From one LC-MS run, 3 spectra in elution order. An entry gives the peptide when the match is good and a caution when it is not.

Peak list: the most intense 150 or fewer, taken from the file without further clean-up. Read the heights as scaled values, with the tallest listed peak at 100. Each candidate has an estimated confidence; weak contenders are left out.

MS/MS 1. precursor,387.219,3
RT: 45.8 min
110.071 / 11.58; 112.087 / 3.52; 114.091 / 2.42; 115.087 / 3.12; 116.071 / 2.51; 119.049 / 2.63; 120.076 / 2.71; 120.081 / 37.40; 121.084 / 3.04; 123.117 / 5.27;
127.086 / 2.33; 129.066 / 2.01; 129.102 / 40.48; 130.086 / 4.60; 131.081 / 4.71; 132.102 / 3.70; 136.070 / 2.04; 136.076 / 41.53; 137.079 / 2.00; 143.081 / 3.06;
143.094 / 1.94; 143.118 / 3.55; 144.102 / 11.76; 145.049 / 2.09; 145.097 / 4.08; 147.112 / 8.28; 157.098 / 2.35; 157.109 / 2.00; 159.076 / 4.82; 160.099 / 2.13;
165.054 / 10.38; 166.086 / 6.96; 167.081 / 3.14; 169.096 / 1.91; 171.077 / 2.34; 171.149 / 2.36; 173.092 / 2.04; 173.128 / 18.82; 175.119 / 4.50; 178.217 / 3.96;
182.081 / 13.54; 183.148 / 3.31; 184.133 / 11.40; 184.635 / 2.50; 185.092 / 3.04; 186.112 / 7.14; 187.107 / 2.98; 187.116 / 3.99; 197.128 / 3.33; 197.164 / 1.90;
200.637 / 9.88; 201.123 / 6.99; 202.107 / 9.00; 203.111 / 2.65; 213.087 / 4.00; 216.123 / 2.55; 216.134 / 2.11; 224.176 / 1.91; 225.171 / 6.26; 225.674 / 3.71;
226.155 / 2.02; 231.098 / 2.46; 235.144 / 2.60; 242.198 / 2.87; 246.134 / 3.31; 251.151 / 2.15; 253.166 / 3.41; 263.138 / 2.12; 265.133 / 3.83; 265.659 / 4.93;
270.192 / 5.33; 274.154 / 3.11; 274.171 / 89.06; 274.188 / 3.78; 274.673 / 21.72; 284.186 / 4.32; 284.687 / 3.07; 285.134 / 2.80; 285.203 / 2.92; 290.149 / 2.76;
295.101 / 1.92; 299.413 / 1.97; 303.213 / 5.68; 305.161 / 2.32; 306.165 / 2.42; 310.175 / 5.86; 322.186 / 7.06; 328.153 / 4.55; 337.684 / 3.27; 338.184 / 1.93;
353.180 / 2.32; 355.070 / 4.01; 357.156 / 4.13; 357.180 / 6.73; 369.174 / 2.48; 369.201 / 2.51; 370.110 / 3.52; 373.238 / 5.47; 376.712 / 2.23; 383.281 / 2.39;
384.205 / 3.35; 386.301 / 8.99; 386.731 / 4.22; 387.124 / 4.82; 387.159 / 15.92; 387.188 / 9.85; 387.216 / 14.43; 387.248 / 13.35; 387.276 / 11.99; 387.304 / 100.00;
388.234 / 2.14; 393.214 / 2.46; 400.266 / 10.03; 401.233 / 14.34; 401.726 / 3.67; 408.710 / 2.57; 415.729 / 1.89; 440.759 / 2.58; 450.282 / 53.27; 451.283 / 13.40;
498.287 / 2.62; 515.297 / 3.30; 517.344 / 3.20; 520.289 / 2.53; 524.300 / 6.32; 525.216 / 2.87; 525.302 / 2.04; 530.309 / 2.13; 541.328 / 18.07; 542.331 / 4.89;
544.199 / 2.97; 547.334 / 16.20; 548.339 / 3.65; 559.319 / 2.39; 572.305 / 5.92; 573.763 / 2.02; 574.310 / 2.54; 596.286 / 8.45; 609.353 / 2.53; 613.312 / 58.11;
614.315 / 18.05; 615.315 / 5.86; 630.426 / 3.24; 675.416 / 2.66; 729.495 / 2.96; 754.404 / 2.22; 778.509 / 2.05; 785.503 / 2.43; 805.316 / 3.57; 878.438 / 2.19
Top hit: RLMPDPKRF, 95%
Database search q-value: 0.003 | Source protein: Alpha-N-acetylgalactosaminidase (NAGA, P17050) | Precursor neutral mass: 1158.635 Da
Marked peaks: y4++ at 274.171, b5 at 613.312, y3 at 450.282, imm(F) at 120.081, y4++ M+1 at 274.673, b5 M+1 at 614.315, y4 at 547.334, prec+++ at 387.216, b3 at 401.233, y3 M+1 at 451.283, b5-NH3 at 596.286, y2 at 322.186, b3++ at 201.123, y1 at 166.086, b5 M+2 at 615.315, a3 at 373.238, b2 at 270.192, y4-NH3++ at 265.659, int PD at 213.087, y4 M+1 at 548.339, imm(R-NH3) at 112.087, b2-NH3 at 253.166, b3-NH3 at 384.205, int PD-CO at 185.092, imm(F) M+1 at 121.084, int KR at 285.203, a2 at 242.198, b4 at 498.287, b2-NH3++ at 127.086, y2-NH3 at 305.161, y4-NH3 at 530.309, int PK at 226.155

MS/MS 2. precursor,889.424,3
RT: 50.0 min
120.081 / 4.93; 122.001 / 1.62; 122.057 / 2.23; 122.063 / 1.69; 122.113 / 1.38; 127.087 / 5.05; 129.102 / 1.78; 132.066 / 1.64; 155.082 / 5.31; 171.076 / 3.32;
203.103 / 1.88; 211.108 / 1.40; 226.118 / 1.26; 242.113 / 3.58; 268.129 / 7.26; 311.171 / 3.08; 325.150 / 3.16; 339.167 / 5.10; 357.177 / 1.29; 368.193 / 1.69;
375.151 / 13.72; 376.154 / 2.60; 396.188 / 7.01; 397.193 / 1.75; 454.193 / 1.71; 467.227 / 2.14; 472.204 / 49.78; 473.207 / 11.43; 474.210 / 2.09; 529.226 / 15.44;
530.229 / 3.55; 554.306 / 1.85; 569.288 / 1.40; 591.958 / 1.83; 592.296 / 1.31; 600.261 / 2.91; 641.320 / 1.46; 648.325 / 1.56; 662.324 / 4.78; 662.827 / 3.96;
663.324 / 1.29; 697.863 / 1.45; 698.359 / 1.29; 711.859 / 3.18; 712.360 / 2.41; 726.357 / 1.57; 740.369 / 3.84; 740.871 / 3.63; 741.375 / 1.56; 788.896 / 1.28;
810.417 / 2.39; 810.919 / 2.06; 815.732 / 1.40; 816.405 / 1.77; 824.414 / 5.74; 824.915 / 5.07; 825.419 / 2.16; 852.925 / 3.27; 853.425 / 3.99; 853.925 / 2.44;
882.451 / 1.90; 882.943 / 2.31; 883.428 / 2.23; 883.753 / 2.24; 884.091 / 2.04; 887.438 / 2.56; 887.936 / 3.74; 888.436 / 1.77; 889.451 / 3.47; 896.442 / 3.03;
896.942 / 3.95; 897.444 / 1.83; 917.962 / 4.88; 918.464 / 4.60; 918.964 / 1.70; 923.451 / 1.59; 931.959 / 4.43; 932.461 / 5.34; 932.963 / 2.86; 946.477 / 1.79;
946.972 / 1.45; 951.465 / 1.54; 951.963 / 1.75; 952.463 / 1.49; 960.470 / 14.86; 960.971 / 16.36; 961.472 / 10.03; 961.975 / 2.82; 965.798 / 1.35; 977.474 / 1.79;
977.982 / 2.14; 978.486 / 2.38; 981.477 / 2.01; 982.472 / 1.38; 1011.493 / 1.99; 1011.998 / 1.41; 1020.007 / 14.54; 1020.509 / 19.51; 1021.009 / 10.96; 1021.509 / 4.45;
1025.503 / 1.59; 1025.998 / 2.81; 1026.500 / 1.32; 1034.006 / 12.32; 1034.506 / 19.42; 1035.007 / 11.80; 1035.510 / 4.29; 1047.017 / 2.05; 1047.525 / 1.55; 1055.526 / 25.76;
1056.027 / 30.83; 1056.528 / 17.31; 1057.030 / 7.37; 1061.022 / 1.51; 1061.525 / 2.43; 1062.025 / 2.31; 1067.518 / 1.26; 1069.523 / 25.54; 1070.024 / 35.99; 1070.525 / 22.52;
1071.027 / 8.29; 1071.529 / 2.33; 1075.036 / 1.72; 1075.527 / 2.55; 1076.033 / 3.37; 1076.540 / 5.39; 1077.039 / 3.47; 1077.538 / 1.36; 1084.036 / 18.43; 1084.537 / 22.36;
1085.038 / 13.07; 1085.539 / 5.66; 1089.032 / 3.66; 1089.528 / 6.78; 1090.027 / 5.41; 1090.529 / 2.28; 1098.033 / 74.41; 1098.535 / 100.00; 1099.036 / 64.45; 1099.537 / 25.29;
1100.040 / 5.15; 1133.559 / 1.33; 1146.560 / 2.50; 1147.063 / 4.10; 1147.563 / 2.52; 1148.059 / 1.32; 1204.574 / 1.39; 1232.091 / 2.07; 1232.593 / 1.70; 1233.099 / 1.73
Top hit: no peptide assigned
Precursor neutral mass: 2665.250 Da

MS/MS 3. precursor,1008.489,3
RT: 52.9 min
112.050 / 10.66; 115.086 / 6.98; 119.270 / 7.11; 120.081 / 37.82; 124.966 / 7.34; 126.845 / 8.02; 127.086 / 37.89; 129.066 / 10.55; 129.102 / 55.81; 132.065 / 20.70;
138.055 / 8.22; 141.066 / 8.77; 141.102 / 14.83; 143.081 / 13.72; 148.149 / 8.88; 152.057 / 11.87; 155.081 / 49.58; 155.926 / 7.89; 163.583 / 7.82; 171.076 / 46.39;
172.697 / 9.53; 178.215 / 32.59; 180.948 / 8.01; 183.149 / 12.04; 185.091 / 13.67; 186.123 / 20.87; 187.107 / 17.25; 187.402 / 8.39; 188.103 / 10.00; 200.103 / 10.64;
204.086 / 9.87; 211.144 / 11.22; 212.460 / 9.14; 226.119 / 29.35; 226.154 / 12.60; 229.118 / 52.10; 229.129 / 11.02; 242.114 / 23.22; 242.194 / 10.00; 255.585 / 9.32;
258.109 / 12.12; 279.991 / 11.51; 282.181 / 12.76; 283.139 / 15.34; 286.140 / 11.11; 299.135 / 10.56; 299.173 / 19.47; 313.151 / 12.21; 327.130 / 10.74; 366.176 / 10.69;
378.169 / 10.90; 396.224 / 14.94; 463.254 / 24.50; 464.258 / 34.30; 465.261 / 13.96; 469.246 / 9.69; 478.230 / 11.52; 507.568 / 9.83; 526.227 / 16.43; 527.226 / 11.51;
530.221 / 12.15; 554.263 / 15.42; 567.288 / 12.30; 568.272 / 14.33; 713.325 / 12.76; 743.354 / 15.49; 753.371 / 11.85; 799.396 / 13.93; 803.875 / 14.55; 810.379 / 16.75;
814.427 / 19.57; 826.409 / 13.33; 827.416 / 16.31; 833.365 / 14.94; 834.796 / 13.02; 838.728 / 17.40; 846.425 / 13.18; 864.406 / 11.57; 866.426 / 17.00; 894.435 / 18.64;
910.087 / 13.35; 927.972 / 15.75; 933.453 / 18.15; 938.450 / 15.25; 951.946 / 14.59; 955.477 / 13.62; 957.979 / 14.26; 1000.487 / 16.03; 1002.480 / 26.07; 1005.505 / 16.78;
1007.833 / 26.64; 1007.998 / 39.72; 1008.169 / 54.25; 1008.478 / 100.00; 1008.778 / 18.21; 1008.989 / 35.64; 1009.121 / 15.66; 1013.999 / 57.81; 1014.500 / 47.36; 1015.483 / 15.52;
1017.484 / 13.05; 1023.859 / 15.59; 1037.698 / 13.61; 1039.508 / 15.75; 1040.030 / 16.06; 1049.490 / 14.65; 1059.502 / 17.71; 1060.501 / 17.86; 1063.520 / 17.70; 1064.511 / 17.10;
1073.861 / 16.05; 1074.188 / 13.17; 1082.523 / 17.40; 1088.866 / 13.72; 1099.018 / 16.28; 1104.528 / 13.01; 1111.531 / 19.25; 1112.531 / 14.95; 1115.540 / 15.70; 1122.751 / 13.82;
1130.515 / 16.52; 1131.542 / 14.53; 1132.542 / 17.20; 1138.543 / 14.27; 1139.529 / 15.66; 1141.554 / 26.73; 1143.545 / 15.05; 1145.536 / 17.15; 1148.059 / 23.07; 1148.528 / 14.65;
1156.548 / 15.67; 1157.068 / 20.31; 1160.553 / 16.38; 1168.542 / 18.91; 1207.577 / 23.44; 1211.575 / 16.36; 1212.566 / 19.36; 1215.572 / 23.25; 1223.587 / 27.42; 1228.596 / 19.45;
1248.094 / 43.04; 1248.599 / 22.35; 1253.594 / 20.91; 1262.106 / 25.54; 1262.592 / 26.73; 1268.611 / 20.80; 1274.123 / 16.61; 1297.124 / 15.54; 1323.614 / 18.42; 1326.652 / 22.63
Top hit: no confident match
Precursor neutral mass: 3022.445 Da

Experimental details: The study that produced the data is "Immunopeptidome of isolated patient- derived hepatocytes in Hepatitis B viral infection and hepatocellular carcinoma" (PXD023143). Sample: Homo sapiens. Sample details: extract: HLA-I bound peptides (immunoprecipitation). The experiment did not involve protease digestion of the sample. Fragmentation was carried out by HCD, with Orbitrap Fusion Lumos as the instrument.